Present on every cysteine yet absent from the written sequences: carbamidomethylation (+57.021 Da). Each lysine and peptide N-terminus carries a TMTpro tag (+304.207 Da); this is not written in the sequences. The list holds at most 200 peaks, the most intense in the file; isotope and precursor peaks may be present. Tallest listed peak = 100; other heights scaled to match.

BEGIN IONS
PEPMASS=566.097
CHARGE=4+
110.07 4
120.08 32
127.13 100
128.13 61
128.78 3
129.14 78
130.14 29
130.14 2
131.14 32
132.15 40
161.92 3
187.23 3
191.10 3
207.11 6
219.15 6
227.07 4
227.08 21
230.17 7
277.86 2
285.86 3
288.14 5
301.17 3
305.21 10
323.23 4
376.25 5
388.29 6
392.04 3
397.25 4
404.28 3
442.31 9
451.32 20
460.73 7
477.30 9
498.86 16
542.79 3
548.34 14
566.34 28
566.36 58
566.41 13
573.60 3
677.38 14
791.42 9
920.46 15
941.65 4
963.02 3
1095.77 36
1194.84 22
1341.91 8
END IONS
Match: ATAENEFVVLKK (fair, 75%); TAAENEFVVLKK (speculative, 15%)
Different peptides fit this precursor.
Ions assigned under the best match:
  451.32 y1 +K
  442.31 y2++ +K
  498.86 y3++ +L
  1095.77 y4 +V
  1194.84 y5 +V
  1341.91 y6 +F
  376.25 b1 +A
  477.30 b2 +T
  548.34 b3 +A
  677.38 b4 +E
  791.42 b5 +N
  920.46 b6 +E
  120.08 imm F
  305.21 intact tag
  127.13 tag reporter
  128.13 tag reporter
  129.14 tag reporter
  130.14 tag reporter
  130.14 tag reporter
  131.14 tag reporter
  132.15 tag reporter

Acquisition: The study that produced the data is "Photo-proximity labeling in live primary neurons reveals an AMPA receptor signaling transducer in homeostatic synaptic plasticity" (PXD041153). The sample is from Rattus norvegicus. Photo-proximity labeling with antibody-conjugated flavin photocatalysts was used in live primary rat neurons to biotinylate and recover proteins near the GluA1 subunit of AMPA receptors. Enriched proteins were quantified by TMT multiplexed proteomics to find interactors, leading to a calcium sensor involved in homeostatic plasticity. Sample conditions: material: primary neurons. Proteolysis was carried out with trypsin. MS instrument: Orbitrap Exploris 480. These are deconvoluted peaks, so an ion of higher charge, the precursor included, can appear at its 1+ m/z.